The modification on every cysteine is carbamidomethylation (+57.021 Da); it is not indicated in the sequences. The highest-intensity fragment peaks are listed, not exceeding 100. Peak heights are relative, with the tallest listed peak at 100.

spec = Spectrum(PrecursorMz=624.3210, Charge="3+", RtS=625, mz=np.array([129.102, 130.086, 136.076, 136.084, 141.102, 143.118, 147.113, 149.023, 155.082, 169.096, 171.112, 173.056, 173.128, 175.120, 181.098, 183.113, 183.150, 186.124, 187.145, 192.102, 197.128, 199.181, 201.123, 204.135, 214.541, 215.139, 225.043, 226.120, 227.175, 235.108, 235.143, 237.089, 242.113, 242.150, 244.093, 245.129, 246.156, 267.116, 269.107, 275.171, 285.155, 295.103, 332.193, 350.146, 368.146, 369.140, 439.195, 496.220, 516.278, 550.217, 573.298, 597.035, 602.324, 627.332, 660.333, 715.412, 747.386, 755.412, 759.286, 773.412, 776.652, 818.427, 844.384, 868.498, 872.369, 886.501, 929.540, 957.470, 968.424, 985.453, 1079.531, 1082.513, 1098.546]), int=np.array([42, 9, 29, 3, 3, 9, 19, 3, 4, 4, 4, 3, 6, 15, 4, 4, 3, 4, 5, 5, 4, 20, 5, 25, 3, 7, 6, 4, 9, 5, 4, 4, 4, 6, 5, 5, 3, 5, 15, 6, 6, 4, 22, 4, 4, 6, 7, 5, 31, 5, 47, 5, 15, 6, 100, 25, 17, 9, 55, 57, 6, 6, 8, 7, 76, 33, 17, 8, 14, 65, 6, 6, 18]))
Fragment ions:
660.333 → y8
872.369 → b7
985.453 → b8
773.412 → y9
759.286 → b6
573.298 → y7
129.102 → y1-18
886.501 → y10
516.278 → y6
204.135 → y2
332.193 → y4
199.181 → LL-28 internal
147.113 → y1
1098.546 → b9
269.107 → b2
968.424 → b8-17
755.412 → y9-18
227.175 → LL internal
130.086 → y1-17
868.498 → y10-18
275.171 → y3
173.128 → LS-28 internal
201.123 → LS internal
186.124 → y2-18
183.113 → LS-18 internal
155.082 → GP internal
242.113 → SGP internal
Interpretation: MHNDFNLLILSGPSGAGK
Conf.: very high, 99%
Elemental formula: C82H131N23O25S
Theoretical neutral mass: 1869.9407 Da
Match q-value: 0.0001
Protein match: Guanylate kinase (gmk, P56103)
Location: 1-18
Neutral mass: 1869.941 Da

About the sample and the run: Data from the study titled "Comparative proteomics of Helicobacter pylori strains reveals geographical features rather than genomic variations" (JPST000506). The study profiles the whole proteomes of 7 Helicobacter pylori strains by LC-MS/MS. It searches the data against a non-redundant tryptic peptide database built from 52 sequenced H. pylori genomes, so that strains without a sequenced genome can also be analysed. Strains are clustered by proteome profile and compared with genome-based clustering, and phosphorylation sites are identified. The sample: organism: Helicobacter pylori. The proteins had been digested by trypsin.